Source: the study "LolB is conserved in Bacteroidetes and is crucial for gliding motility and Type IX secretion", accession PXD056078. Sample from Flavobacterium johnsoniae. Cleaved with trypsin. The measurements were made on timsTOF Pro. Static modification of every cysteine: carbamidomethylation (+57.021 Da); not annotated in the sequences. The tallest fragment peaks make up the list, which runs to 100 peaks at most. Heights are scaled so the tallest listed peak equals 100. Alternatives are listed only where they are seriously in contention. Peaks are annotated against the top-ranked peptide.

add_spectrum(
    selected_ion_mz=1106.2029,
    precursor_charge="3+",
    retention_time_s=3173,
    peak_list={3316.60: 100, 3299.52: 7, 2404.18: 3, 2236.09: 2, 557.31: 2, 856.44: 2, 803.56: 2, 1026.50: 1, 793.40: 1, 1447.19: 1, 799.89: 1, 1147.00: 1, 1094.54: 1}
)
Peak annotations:
793.40 → y13++
2404.18 → y21+
557.31 → b6+
856.44 → b9+
3316.60 → p+
Suggested sequence: AGILAMANNGPGTNSSQFFITHVDTPWLDNK
Conf.: tentative
Lower-ranked matches: n/a
Neutral mass: 3315.587 Da